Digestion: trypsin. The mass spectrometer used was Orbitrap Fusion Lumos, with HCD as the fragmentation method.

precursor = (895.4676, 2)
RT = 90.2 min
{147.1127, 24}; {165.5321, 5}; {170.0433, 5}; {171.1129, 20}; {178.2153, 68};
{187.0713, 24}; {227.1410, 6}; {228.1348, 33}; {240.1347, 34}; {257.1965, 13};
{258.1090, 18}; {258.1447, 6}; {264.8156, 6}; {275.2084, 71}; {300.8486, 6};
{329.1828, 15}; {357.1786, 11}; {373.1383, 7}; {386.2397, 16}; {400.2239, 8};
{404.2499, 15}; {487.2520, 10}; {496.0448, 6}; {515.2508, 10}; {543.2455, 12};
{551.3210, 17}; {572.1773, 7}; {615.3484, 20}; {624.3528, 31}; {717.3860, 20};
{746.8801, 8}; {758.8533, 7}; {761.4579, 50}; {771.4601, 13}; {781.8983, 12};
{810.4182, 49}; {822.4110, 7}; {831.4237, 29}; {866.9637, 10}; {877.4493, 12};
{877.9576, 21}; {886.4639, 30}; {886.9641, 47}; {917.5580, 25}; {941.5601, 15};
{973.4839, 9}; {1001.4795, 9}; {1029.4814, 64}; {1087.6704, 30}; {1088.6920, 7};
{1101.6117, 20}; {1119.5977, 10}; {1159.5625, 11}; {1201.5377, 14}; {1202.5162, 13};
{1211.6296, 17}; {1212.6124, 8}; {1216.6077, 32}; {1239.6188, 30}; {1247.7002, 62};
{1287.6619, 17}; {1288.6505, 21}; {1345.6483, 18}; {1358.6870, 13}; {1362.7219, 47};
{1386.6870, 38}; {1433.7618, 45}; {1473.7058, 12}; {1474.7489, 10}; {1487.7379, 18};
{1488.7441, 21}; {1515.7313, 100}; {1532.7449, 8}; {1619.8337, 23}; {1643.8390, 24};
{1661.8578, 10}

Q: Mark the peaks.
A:
147.1127 → y1
275.2084 → y2
404.2499 → y3
551.3210 → y4
761.4579 → y6
917.5580 → y7
1087.6704 → y9
1247.7002 → y10
624.3528 → y10(2+)
1362.7219 → y11
1433.7618 → y12
717.3860 → y12(2+)
781.8983 → y13(2+)
1619.8337 → y14
810.4182 → y14(2+)
866.9637 → y15(2+)
171.1129 → b2
228.1348 → b3
357.1786 → b4
543.2455 → b6
1029.4814 → b10
515.2508 → b10(2+)
1239.6188 → b12
1386.6870 → b13
1515.7313 → b14
1643.8390 → b15
822.4110 → b15(2+)
257.1965 → y2-18
386.2397 → y3-18
615.3484 → y10-18(2+)
329.1828 → a4
1211.6296 → a12
1358.6870 → a13
1487.7379 → a14
886.4639 → precursor-18(2+)
886.9641 → precursor-17(2+)
187.0713 → int(GE)
240.1347 → int(EK-18)
258.1090 → int(GEA)
258.1447 → int(EK)
373.1383 → int(GEAD)
1488.7441 → a14 13C

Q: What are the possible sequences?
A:
1. GLGEADC(+57.02)GLRPLFEKK (prob. 99%)

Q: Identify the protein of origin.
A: Prothrombin (F2, A0A5F8AUQ8), residues 374 to 389; the same sequence is also encoded elsewhere (other genes: 1).

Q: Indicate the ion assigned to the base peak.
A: m/z 1515.7313 = b14; the first 14 residues (GLGEADCGLRPLFE), charge 1+.

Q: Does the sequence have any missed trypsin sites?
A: 1, located after K15.

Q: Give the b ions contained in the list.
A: b2, b3, b4, b6, b10, b12, b13, b14 and b15.